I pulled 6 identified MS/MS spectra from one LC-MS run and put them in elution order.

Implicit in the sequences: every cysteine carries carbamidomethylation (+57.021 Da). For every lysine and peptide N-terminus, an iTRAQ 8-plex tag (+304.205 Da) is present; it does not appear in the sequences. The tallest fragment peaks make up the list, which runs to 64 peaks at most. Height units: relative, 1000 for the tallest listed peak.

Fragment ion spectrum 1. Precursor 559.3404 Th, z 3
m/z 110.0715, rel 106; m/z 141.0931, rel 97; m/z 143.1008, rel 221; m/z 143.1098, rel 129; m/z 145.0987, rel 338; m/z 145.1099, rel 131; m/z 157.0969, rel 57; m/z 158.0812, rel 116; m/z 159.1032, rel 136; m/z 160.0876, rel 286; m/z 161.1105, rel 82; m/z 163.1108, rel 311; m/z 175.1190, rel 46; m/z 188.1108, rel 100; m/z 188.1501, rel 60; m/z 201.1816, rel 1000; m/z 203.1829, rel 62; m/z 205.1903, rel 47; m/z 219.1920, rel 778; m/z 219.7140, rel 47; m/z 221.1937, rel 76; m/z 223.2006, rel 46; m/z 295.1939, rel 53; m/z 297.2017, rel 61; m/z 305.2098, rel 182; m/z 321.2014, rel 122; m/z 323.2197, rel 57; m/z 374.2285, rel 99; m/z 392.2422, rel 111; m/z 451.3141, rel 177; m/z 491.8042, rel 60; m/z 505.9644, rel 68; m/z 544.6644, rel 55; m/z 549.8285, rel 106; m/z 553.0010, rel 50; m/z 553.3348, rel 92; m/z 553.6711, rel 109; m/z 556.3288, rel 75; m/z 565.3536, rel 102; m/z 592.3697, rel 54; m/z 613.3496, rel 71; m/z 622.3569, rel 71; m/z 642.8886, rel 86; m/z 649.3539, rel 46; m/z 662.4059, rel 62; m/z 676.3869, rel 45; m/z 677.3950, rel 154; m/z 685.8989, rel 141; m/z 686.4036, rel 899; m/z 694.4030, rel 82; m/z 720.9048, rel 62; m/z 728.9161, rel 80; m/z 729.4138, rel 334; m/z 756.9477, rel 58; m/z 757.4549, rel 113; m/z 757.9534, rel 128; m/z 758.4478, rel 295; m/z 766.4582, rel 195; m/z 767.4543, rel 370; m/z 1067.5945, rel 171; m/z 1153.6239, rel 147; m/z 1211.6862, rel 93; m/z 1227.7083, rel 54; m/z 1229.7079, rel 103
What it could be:
1. STGKENK (confidence 90%)
PTMs: only the fixed ones
Molecular formula: C51[13C]21H126N19[15N]3O22
Bond coverage: 5 of 6
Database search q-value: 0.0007
Ion assignments: {"whole tag": 305.2098, "b1+": 392.2422, "y1+": 451.3141, "b4++": 491.8042, "precursor-H2O+++": 553.3348, "precursor-NH3+++": 553.6711, "b5++": 556.3288, "y2+": 565.3536, "y5++": 592.3697, "b6++": 613.3496, "y6++": 642.8886, "y3-H2O+": 676.3869, "y3+": 694.4030}

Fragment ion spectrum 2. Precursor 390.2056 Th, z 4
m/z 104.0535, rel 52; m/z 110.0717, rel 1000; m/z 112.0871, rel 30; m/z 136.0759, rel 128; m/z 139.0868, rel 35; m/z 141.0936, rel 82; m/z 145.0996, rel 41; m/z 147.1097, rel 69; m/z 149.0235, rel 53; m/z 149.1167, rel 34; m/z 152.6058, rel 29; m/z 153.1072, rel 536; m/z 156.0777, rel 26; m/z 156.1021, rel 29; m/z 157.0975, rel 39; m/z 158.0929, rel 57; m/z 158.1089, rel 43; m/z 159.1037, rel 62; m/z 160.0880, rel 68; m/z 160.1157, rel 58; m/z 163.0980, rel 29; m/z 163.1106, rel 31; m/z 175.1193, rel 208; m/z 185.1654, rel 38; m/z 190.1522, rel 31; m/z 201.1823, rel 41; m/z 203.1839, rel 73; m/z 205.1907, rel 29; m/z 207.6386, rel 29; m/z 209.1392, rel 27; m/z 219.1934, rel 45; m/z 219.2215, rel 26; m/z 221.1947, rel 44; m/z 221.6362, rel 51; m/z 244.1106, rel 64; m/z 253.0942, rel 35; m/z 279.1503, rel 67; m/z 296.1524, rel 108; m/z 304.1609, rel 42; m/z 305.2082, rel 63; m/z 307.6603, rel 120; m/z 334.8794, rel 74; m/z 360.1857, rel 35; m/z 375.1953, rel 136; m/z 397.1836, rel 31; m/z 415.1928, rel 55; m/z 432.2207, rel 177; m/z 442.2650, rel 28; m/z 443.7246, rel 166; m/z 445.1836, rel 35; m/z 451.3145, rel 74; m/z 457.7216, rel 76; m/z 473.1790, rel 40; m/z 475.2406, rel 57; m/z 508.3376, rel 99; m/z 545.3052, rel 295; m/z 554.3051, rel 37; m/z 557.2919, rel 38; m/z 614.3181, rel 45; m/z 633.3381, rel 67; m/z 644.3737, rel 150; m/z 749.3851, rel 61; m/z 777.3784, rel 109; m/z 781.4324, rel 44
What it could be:
1. HDGYHVIQER (confidence 99%)
PTMs: only the fixed ones
Molecular formula: C61[13C]7H104N21[15N]O20
Bond coverage: 9 of 9
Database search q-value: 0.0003
Protein's organism: Penaeus vannamei
Ion assignments: {"immonium H": 110.0717, "immonium R-NH3": 112.0871, "immonium Y": 136.0759, "y1-NH3+": 158.0929, "y1+": 175.1193, "b1++": 221.6362, "b2++": 279.1503, "y2+": 304.1609, "b3++": 307.6603, "y3-NH3+": 415.1928, "y3+": 432.2207, "b1+": 442.2650, "b5++": 457.7216, "int(DGYH)": 473.1790, "y4+": 545.3052, "b2+": 557.2919, "b3+": 614.3181, "y5+": 644.3737, "a4+": 749.3851, "b4+": 777.3784, "y6+": 781.4324}

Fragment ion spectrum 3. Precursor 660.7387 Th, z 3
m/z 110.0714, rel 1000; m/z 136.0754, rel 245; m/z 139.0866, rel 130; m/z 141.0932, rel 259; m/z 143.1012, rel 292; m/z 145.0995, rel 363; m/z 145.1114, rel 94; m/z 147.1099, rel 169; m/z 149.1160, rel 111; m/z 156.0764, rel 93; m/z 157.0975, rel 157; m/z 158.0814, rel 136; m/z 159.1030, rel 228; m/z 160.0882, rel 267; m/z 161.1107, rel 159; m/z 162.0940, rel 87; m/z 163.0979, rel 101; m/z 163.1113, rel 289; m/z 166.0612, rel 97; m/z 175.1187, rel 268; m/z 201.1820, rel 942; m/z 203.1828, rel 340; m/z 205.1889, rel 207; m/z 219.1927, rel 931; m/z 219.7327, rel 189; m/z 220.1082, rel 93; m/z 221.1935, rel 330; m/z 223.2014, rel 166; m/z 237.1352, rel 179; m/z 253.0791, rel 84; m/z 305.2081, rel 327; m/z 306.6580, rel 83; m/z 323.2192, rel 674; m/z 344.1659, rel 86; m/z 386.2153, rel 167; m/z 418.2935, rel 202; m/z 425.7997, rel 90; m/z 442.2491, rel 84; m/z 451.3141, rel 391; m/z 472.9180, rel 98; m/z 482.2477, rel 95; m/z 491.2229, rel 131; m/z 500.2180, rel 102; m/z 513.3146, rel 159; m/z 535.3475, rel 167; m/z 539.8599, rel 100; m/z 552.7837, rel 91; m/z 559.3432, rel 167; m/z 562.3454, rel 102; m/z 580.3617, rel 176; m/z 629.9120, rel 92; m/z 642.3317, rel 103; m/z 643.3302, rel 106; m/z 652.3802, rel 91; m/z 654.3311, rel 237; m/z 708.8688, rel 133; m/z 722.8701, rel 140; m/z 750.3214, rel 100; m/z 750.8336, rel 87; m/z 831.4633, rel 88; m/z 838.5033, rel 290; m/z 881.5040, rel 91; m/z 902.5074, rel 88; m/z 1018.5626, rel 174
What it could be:
1. IKVEAHNEK (confidence 99%)
PTMs: only the fixed ones
Molecular formula: C67[13C]21H150N23[15N]3O24
Bond coverage: 6 of 8
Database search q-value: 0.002
Protein's organism: Penaeus vannamei
Ion assignments: {"immonium H": 110.0714, "b1+": 418.2935, "b2++": 425.7997, "y1+": 451.3141, "b4++": 539.8599, "y2-H2O+": 562.3454, "y2+": 580.3617, "y4+": 831.4633, "y5+": 902.5074}

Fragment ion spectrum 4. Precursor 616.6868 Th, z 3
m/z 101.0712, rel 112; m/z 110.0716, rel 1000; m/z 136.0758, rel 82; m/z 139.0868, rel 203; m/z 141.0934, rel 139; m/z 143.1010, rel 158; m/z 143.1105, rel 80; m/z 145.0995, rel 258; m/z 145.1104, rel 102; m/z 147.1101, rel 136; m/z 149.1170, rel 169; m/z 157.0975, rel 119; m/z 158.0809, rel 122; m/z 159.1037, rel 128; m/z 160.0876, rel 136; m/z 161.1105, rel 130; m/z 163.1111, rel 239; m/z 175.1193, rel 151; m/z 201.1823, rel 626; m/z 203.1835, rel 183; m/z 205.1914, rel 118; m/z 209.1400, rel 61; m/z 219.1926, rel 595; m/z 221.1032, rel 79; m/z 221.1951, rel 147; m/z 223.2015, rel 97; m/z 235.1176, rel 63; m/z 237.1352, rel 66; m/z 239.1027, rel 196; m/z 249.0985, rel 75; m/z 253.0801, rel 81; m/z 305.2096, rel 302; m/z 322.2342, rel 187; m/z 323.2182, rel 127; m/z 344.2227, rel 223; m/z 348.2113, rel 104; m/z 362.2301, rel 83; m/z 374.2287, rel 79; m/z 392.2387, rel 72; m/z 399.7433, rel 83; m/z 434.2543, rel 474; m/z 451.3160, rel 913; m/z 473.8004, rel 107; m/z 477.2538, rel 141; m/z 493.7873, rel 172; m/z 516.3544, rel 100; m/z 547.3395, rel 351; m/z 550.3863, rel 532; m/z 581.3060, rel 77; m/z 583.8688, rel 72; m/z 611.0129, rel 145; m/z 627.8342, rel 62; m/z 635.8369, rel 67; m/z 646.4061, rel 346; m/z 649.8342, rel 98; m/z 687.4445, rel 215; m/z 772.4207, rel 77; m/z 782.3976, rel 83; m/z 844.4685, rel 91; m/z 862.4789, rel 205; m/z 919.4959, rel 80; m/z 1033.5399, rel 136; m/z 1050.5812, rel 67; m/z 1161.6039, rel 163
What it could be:
1. ELVTDGNQHVK (confidence 99%)
PTMs: only the fixed ones
Molecular formula: C66[13C]14H134N22[15N]2O25
Bond coverage: 9 of 10
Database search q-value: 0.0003
Ion assignments: {"immonium Q": 101.0712, "immonium H": 110.0716, "int(HV-CO)": 209.1400, "int(HV)": 237.1352, "whole tag": 305.2096, "y3++": 344.2227, "y4-NH3++": 399.7433, "b1+": 434.2543, "y1+": 451.3160, "y6++": 493.7873, "b2+": 547.3395, "y2+": 550.3863, "precursor-NH3+++": 611.0129, "b3+": 646.4061, "b9++": 649.8342, "y3+": 687.4445, "b5-H2O+": 844.4685, "b5+": 862.4789, "b6+": 919.4959, "b7+": 1033.5399, "b8+": 1161.6039}

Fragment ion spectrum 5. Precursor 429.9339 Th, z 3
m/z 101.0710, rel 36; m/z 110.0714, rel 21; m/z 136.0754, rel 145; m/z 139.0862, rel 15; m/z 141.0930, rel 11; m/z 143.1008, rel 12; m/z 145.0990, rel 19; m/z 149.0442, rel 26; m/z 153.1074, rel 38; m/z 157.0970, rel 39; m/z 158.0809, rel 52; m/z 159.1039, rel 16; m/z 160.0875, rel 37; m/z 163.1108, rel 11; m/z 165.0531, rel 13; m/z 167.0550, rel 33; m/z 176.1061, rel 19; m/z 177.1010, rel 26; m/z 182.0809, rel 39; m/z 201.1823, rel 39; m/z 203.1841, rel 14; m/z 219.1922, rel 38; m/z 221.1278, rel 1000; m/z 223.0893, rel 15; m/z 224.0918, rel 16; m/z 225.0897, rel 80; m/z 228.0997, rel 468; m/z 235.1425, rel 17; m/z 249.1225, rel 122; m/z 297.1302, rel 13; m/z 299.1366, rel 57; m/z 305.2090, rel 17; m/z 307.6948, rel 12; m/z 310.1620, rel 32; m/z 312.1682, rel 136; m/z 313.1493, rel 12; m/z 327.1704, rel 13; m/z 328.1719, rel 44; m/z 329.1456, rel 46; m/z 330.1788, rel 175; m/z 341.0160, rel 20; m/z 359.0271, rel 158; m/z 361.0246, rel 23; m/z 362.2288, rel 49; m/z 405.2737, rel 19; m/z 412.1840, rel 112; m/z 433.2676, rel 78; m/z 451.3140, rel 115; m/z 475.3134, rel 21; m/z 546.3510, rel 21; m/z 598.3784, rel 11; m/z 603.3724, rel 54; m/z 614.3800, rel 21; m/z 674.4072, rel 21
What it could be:
1. GAIGAYK (confidence 90%)
PTMs: only the fixed ones
Molecular formula: C45[13C]14H98N14[15N]2O15
Bond coverage: 6 of 6
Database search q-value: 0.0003
Protein's organism: Penaeus vannamei
Ion assignments: {"immonium Y": 136.0754, "whole tag": 305.2090, "y2++": 307.6948, "b1+": 362.2288, "a2+": 405.2737, "b2+": 433.2676, "y1+": 451.3140, "b3+": 546.3510, "b4+": 603.3724, "y2+": 614.3800, "b5+": 674.4072}

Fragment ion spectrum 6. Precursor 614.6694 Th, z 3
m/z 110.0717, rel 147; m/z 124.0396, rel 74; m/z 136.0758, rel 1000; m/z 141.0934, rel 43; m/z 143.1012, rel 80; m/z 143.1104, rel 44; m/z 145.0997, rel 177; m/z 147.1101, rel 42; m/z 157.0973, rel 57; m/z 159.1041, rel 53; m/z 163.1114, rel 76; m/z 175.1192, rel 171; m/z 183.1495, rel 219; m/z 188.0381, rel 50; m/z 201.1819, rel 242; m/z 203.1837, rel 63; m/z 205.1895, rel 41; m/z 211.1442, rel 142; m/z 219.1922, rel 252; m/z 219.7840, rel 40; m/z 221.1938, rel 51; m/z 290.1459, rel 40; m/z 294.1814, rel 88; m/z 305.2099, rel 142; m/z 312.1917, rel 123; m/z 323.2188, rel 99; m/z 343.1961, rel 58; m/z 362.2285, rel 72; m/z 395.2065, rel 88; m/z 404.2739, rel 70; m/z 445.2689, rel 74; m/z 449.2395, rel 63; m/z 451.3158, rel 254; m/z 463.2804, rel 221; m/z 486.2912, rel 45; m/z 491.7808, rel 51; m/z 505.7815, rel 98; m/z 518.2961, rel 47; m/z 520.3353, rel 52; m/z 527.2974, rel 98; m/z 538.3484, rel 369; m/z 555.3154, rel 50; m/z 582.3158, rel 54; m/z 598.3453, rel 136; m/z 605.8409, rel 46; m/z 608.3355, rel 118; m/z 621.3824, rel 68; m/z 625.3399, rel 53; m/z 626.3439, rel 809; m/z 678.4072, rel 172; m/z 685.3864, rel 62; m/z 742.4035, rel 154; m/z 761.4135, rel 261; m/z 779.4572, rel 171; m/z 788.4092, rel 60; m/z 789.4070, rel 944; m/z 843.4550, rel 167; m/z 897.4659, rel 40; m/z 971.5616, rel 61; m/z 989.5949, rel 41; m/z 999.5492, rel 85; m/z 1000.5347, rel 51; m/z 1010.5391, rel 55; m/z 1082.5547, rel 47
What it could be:
1. GTYYPLTGM(ox)SK (confidence 99%)
PTMs: oxidation on M9
Molecular formula: C69[13C]14H132N18[15N]2O24S
Bond coverage: 9 of 10
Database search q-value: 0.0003
Ion assignments: {"immonium Y": 136.0758, "int(PL-CO)": 183.1495, "int(PL)": 211.1442, "int(PLT-H2O)": 294.1814, "whole tag": 305.2099, "int(PLT)": 312.1917, "y3++": 343.1961, "b1+": 362.2285, "b2-H2O+": 445.2689, "y1+": 451.3158, "b2+": 463.2804, "y7-H2O++": 518.2961, "y2-H2O+": 520.3353, "y7++": 527.2974, "y2+": 538.3484, "a3+": 598.3453, "b3-H2O+": 608.3355, "y3-CH4SO+": 621.3824, "b3+": 626.3439, "y4-CH4SO+": 678.4072, "y3+": 685.3864, "y4+": 742.4035, "a4+": 761.4135, "y5-CH4SO+": 779.4572, "b4+": 789.4070, "y5+": 843.4550, "y7-CH4SO+": 989.5949, "b6+": 999.5492}

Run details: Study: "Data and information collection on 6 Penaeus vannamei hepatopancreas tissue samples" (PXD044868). Organism: Penaeus vannamei. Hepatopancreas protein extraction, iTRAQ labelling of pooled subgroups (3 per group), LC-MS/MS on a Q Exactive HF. The sample: material: hepatopancreas; treatment: white spot syndrome virus infection; time: 12 h post infection. Cleaved with trypsin. MS used: Q Exactive HF.